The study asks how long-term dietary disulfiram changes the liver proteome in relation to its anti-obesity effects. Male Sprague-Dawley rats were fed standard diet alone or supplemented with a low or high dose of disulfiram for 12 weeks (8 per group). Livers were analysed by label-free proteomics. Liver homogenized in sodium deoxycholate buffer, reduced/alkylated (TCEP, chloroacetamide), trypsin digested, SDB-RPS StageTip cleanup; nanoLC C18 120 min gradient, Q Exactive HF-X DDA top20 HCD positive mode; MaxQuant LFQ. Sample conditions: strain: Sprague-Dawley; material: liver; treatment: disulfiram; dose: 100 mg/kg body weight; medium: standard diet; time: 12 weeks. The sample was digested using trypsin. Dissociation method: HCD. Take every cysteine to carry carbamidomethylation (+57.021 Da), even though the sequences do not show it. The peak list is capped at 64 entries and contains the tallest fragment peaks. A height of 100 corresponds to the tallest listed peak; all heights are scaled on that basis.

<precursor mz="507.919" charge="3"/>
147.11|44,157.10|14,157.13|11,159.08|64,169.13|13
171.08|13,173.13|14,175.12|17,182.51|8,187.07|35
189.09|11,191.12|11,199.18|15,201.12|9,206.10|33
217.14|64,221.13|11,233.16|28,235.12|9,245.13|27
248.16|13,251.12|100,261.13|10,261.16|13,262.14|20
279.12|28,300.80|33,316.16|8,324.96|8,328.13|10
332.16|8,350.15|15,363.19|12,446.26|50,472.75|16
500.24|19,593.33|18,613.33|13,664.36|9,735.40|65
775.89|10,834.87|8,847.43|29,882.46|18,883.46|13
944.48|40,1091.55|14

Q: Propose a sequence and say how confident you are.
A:
1. DAMLFPSFIHSQ(+0.98)K, probability 0.98

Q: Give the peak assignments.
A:
y1+: 147.11
a2+: 159.08
b2+: 187.07
int(FPS): 332.16
y3+: 363.19
y8++: 472.75
y4+: 500.24
y5+: 613.33
y7+: 847.43
y8+: 944.48
y9+: 1091.55

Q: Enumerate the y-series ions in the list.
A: y1, y3, y4, y5, y7, y8 and y9.

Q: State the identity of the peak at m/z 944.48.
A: The peak at m/z 944.48 is assigned to y8+, which represents the last 8 residues (PSFIHSQK), charge 1+.